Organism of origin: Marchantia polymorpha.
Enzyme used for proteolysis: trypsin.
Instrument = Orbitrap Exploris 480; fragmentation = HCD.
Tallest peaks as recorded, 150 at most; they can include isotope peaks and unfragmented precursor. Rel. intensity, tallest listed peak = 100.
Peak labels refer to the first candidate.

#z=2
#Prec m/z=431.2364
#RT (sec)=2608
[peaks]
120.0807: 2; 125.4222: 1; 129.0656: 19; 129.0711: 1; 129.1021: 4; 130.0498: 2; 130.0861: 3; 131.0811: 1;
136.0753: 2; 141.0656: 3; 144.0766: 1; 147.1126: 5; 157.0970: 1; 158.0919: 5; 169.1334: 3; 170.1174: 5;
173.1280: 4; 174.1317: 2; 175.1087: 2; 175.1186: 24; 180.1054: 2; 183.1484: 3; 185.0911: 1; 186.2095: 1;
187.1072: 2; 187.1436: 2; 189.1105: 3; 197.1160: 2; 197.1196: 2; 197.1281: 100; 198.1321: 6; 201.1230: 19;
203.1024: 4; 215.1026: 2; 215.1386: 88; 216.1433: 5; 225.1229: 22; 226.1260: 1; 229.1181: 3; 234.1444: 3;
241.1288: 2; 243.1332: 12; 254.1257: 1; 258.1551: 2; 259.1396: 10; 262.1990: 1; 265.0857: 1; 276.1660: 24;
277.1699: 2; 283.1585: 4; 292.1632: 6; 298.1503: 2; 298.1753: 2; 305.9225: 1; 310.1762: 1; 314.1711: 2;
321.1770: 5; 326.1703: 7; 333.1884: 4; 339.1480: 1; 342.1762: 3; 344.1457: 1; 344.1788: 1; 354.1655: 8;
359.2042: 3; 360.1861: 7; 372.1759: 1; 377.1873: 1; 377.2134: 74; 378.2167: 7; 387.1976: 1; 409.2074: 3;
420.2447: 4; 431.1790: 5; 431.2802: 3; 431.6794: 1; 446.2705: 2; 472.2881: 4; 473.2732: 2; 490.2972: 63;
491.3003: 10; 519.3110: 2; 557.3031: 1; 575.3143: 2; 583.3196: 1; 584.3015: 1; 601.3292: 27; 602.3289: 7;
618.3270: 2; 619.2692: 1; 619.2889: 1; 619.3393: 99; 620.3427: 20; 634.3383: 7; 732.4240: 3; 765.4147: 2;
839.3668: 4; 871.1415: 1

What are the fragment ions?
y1 +R	175.1186
y2 +T	276.1660
y3 +T	377.2134
y4 +L	490.2972
y5 +E	619.3393
y5++	310.1762
y6 +I	732.4240
b2 +EI	243.1332
b3 +E	372.1759
y1-NH3	158.0919
y2-H2O	258.1551
y2-NH3	259.1396
y3-H2O	359.2042
y3-NH3	360.1861
y4-H2O	472.2881
y4-NH3	473.2732
y5-H2O	601.3292
b2-H2O	225.1229
b3-H2O	354.1655
a2	215.1386
a3	344.1788
int. TT-CO	175.1087
int. TT-H2O	185.0911
int. TT	203.1024
a2 M+1	216.1433
b2-H2O M+1	226.1260
y2 M+1	277.1699
y3 M+1	378.2167
y4 M+1	491.3003
y5-H2O M+1	602.3289
y5 M+1	620.3427

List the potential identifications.
EIELTTR
Estimated confidence: 0.99

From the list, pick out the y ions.
y1, y2, y3, y4, y5 and y6.

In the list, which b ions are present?
b2 and b3.